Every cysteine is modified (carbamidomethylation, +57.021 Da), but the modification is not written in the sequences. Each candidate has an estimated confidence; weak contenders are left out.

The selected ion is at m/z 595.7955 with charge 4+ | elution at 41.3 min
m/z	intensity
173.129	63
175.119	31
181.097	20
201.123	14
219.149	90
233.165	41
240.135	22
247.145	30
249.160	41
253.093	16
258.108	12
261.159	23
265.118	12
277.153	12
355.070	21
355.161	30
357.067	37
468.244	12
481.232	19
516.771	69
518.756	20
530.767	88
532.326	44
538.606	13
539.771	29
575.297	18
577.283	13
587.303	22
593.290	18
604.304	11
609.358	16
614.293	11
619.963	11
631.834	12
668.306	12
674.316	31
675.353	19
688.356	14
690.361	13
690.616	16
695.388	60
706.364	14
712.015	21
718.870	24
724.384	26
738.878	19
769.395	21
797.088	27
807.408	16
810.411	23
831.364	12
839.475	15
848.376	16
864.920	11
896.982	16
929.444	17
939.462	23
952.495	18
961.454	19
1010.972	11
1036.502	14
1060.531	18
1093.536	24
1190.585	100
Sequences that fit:
* VFLYEDHTGKPGPEDYPLFR | 99%
Modifications: none | Elemental formula: C112H158N26O32 | Theoretical neutral mass: 2379.1535 Da | Mass error: -0.3 ppm | Explained intensity: 39% | Backbone bonds with an ion: 15 of 19 | Protein's organism: Homo sapiens | Precursor neutral mass: 2379.153 Da | Residues the ladder does not order: V1-F2, G9-K10, P17-F19
Ions assigned:
y1 175.119
a2 219.149
b2 247.145
y8^2+ 518.756
y4 532.326
y14^3+ 538.606
y16^3+ 619.963
y17^3+ 674.316
y12^2+ 688.356
y5 695.388
y18^3+ 712.015
y13^2+ 738.878
y14^2+ 807.408
y6 810.411
y15^2+ 864.920
y16^2+ 929.444
y7 939.462
y17^2+ 1010.972
y8 1036.502
y9 1093.536
b10 1190.585

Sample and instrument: The sample was taken from Homo sapiens. Experimental condition: strain: primary adipose-derived stem cells; medium: StemPro E8 serum- and albumin-free medium; time: 24 h preconditioning; method: nanoUPLC C18 reversed phase, Q Exactive Plus, positive mode, label-free. Fragmentation was done with HCD.